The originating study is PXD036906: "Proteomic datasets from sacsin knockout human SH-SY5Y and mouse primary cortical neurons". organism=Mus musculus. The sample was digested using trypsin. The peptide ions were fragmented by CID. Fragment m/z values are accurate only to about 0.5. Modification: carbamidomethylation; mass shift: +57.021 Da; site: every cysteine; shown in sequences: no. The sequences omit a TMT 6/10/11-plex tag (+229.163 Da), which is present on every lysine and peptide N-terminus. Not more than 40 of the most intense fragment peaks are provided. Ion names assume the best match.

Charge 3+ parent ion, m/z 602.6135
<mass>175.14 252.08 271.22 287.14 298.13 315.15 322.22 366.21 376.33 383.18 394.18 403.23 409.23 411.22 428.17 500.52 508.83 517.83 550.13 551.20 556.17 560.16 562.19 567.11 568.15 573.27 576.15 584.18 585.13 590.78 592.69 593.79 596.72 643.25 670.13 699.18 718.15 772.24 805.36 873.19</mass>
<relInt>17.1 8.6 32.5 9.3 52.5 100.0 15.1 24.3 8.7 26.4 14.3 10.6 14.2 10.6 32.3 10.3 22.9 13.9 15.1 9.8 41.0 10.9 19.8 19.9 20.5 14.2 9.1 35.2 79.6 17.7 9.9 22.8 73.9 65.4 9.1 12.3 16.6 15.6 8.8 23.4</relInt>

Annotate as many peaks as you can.
* 175.14 = y1
* 409.23 = y3
* 643.25 = y5
* 772.24 = y6
* 873.19 = y7
* 718.15 = b5
* 805.36 = b6
* 517.83 = b8(2+)
* 699.18 = b11(2+)
* 508.83 = b8-H2O(2+)
* 573.27 = b9-H2O(2+)
* 576.15 = a4
* 322.22 = y2 or y5(2+)
* 596.72 = precursor-H2O(3+)

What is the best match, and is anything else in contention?
#1 DSGDNSQTEPHSFR, 99%